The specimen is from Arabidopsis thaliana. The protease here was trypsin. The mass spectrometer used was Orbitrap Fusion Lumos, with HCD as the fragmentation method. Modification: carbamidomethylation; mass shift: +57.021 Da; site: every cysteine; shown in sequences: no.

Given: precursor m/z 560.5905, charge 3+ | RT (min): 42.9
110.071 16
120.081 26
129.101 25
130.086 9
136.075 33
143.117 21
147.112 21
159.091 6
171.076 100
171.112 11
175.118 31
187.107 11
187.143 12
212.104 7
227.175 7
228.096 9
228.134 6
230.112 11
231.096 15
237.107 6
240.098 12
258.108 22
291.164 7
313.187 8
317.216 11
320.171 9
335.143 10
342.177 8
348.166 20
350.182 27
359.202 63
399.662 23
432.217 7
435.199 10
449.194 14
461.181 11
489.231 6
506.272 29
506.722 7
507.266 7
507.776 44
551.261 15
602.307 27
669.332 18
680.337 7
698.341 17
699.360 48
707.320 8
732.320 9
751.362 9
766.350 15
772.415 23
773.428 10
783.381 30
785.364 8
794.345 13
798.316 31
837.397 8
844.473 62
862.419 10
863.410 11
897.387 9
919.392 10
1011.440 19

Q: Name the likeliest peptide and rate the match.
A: {"MHRDEEVNYFPSR": "99%"}

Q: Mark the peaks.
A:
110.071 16 imm. H
120.081 26 imm. F
129.101 25 none
130.086 9 none
136.075 33 imm. Y
143.117 21 none
147.112 21 none
159.091 6 none
171.076 100 none
171.112 11 none
175.118 31 y1
187.107 11 none
187.143 12 none
212.104 7 none
227.175 7 none
228.096 9 none
228.134 6 none
230.112 11 none
231.096 15 none
237.107 6 none
240.098 12 none
258.108 22 none
291.164 7 none
313.187 8 none
317.216 11 none
320.171 9 none
335.143 10 b5^2
342.177 8 y3-NH3
348.166 20 none
350.182 27 none
359.202 63 y3
399.662 23 b6^2
432.217 7 none
435.199 10 none
449.194 14 b7^2
461.181 11 none
489.231 6 none
506.272 29 y4
506.722 7 none
507.266 7 none
507.776 44 none
551.261 15 none
602.307 27 none
669.332 18 y5
680.337 7 none
698.341 17 none
699.360 48 none
707.320 8 none
732.320 9 none
751.362 9 none
766.350 15 y6-NH3
772.415 23 none
773.428 10 none
783.381 30 y6
785.364 8 none
794.345 13 none
798.316 31 b6
837.397 8 none
844.473 62 none
862.419 10 none
863.410 11 none
897.387 9 b7
919.392 10 none
1011.440 19 b8

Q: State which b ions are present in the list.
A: b5, b6, b7 and b8.

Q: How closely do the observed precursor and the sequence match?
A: Calculated m/z 560.5913 implies an error of -1.5 ppm.

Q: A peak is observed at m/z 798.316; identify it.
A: That peak, m/z 798.316, is b6: the first 6 residues (MHRDEE), charge 1+.

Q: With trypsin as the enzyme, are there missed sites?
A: 1; cleavage was missed after R3.